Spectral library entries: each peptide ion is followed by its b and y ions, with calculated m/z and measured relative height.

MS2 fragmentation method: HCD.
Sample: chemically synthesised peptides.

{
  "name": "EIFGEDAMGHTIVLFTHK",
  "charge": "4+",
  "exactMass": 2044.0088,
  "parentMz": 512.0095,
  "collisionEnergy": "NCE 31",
  "x": [147.113, 243.134, 284.172, 323.190, 385.219, 532.288, 548.319, 576.830, 642.350, 645.372, 677.869, 735.382, 744.440, 799.903, 828.414, 857.524, 958.572, 1152.652],
  "intensity": [27, 22, 38, 19, 44, 56, 22, 37, 46, 57, 34, 100, 33, 19, 80, 22, 28, 16],
  "ion": ["y1", "b2", "y2", "y5^2", "y3", "y4", "y9^2", "y10^2", "y11^2", "y5", "y12^2", "y13^2", "y6", "y14^2", "y15^2", "y7", "y8", "y10"]
}

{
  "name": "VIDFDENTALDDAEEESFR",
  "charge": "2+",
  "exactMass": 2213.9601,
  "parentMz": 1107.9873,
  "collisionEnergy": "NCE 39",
  "x": [175.119, 213.160, 322.187, 328.187, 409.219, 538.262, 667.305, 796.347, 867.384, 982.411, 1097.438, 1210.522, 1281.559, 1382.607],
  "intensity": [100, 41, 9, 44, 37, 41, 37, 13, 96, 66, 45, 51, 40, 17],
  "ion": ["y1", "b2", "y2", "b3", "y3", "y4", "y5", "y6", "y7", "y8", "y9", "y10", "y11", "y12"]
}

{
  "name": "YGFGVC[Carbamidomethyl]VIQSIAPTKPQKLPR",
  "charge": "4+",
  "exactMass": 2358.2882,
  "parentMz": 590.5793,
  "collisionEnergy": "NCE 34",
  "x": [175.119, 221.092, 272.172, 355.557, 368.160, 369.735, 379.236, 385.256, 425.182, 433.782, 484.306, 513.351, 524.250, 532.832, 559.345, 568.351, 612.689, 624.893, 641.409, 668.409, 684.281, 732.438, 738.462, 783.349, 788.980, 838.515, 866.557, 896.433, 918.530, 967.605, 996.575, 1024.492, 1064.657, 1111.524, 1135.695, 1248.779, 1335.811],
  "intensity": [3, 8, 10, 12, 2, 7, 2, 5, 5, 14, 7, 3, 11, 100, 4, 81, 1, 14, 2, 47, 14, 23, 71, 15, 9, 2, 6, 5, 3, 6, 1, 1, 23, 1, 7, 1, 1],
  "ion": ["y1", "b2", "y2", "y9^3", "b3", "y6^2", "y10^3", "y3", "b4", "y7^2", "y8^2", "y4", "b5", "y9^2", "y15^3", "y10^2", "y16^3", "y11^2", "y5", "y12^2", "b6", "y13^2", "y6", "b7", "y14^2", "y15^2", "y7", "b8", "y16^2", "y8", "y18^2", "b9", "y9", "b10", "y10", "y11", "y12"]
}

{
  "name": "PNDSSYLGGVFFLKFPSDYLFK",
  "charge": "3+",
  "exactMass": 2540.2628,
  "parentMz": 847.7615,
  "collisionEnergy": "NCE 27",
  "x": [147.113, 212.103, 294.181, 327.130, 407.265, 414.162, 570.329, 572.805, 776.416, 777.341, 869.440, 882.972, 939.514, 990.453, 1016.509, 1021.045, 1064.561, 1108.077, 1144.604, 1165.591, 1222.612, 1257.688],
  "intensity": [35, 74, 37, 59, 14, 33, 29, 20, 33, 19, 100, 89, 62, 30, 84, 51, 37, 52, 41, 64, 54, 20],
  "ion": ["y1", "b2", "y2", "b3", "y3", "b4", "y4", "y9^2", "y12^2", "b7", "y7", "y15^2", "y16^2", "b10", "y8", "y17^2", "y18^2", "y19^2", "y9", "y20^2", "y21^2", "y10"]
}

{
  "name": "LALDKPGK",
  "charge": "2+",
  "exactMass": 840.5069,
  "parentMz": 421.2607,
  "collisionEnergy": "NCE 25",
  "x": [147.113, 185.128, 204.134, 272.658, 298.213, 301.187, 329.200, 364.719, 413.239, 429.282, 541.334, 544.309, 638.387, 657.393, 695.409, 728.430],
  "intensity": [1, 54, 1, 1, 2, 20, 25, 27, 3, 14, 1, 28, 1, 100, 1, 48],
  "ion": ["y1", "b2", "y2", "y5^2", "b3", "y3", "y6^2", "y7^2", "b4", "y4", "b5", "y5", "b6", "y6", "b7", "y7"]
}

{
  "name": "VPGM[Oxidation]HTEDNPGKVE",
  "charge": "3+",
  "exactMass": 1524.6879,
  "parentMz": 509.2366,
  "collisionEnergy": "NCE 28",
  "x": [148.060, 197.128, 247.129, 265.153, 269.626, 320.150, 322.174, 375.224, 379.688, 384.671, 432.245, 442.184, 494.733, 499.206, 529.298, 538.244, 547.732, 563.262, 576.243, 636.780, 639.292, 640.290, 643.341, 665.291, 689.825, 713.817, 758.368, 768.334, 883.361, 887.411, 988.458, 997.404, 1125.517, 1151.479],
  "intensity": [15, 8, 13, 32, 1, 2, 2, 3, 1, 6, 9, 11, 2, 18, 57, 3, 1, 3, 3, 2, 1, 25, 11, 29, 2, 100, 7, 1, 3, 3, 2, 8, 1, 1],
  "ion": ["y1", "b2", "y2", "y5^2", "b5^2", "b6^2", "y6^2", "y3", "y7^2", "b7^2", "y4", "b8^2", "y9^2", "b9^2", "y5", "b5", "b10^2", "y10^2", "b11^2", "y11^2", "b6", "b12^2", "y6", "y12^2", "b13^2", "y13^2", "y7", "b7", "b8", "y8", "y9", "b9", "y10", "b11"]
}

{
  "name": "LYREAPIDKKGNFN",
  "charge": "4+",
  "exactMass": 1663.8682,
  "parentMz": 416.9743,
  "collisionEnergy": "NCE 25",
  "x": [133.061, 217.132, 277.155, 280.129, 281.653, 317.171, 344.854, 354.195, 365.698, 411.709, 422.240, 424.575, 433.256, 451.194, 462.589, 463.581, 468.251, 479.753, 511.612, 516.777, 517.935, 552.296, 562.298, 579.289, 607.848, 616.817, 633.336, 636.359, 693.380, 694.868, 707.383, 730.388, 822.410, 843.472, 935.495, 958.499],
  "intensity": [21, 1, 1, 3, 2, 6, 3, 8, 16, 2, 2, 1, 1, 1, 1, 11, 4, 2, 2, 23, 100, 1, 3, 2, 1, 1, 12, 1, 2, 1, 2, 2, 4, 1, 1, 1],
  "ion": ["y1", "b3^2", "b2", "y2", "b4^2", "b5^2", "y9^3", "y6^2", "b6^2", "y7^2", "b7^2", "b11^3", "b3", "y4", "b12^3", "y12^3", "y8^2", "b8^2", "b13^3", "y9^2", "y13^3", "y10^2", "b4", "y5", "b10^2", "y11^2", "b5", "b11^2", "b12^2", "y12^2", "y6", "b6", "y7", "b7", "y8", "b8"]
}

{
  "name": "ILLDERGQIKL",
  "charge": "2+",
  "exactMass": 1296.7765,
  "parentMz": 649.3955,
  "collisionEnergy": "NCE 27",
  "x": [132.102, 227.175, 260.197, 373.281, 422.256, 455.286, 479.769, 536.311, 583.848, 592.854, 714.462, 843.505, 925.510, 958.532, 1038.594, 1071.616, 1184.700],
  "intensity": [12, 57, 42, 5, 8, 11, 7, 32, 28, 96, 8, 21, 37, 28, 100, 55, 10],
  "ion": ["y1", "b2", "y2", "y3", "y7^2", "b4", "y8^2", "y9^2", "b10^2", "y10^2", "y6", "y7", "b8", "y8", "b9", "y9", "y10"]
}

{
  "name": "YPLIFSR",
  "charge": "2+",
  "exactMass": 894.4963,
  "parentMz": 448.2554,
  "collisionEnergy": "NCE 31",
  "x": [175.119, 261.123, 261.655, 262.151, 318.197, 366.724, 374.207, 409.219, 487.292, 522.303, 635.388, 732.440],
  "intensity": [5, 17, 1, 5, 1, 100, 6, 41, 1, 90, 99, 46],
  "ion": ["y1", "b2", "y4^2", "y2", "y5^2", "y6^2", "b3", "y3", "b4", "y4", "y5", "y6"]
}

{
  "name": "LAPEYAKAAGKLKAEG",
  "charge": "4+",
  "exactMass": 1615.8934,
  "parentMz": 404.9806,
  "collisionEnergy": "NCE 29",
  "x": [185.128, 205.082, 259.153, 276.119, 323.200, 351.711, 387.229, 404.214, 405.236, 422.748, 445.914, 478.265, 486.795, 501.944, 517.298, 522.314, 603.846, 645.393, 668.367, 702.414, 716.893, 773.452, 844.489, 972.584, 1043.621],
  "intensity": [15, 1, 1, 2, 1, 3, 4, 5, 3, 4, 1, 100, 6, 5, 6, 7, 25, 2, 22, 5, 3, 5, 6, 1, 1],
  "ion": ["b2", "y2", "y5^2", "y3", "y6^2", "y7^2", "y8^2", "y4", "b12^3", "y9^2", "y13^3", "y14^3", "y10^2", "y15^3", "y5", "y11^2", "y12^2", "y6", "y13^2", "y7", "y14^2", "y8", "y9", "y10", "y11"]
}